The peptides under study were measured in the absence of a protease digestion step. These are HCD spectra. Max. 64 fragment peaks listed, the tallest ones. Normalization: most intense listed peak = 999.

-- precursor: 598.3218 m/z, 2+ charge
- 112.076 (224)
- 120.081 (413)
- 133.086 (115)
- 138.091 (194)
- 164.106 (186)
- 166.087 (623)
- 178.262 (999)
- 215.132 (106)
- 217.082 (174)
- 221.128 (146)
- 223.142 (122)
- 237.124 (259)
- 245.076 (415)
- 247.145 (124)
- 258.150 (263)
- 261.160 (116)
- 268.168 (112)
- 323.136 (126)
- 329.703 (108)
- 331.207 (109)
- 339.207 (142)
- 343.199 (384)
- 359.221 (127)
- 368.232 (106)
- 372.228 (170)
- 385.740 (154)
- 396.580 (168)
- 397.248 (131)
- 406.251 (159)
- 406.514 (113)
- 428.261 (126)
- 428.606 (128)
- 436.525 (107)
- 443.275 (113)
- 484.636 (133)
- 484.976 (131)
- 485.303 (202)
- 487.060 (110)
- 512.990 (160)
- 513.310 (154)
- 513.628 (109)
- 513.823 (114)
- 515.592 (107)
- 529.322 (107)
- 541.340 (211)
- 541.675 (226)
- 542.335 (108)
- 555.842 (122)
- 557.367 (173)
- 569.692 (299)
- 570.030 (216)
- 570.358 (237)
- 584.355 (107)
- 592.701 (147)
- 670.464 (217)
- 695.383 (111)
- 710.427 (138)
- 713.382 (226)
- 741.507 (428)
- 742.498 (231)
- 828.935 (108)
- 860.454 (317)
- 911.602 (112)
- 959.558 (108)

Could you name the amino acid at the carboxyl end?
F, phenylalanine.

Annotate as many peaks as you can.
y1 +F = 166.087; y2 +A = 237.124; y6 = 710.427; b2 +DE = 245.076; b6 = 713.382; b7 +F = 860.454; b6-H2O = 695.383; a2 = 217.082; imm. F = 120.081

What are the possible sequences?
DELQKVFVAF (secure)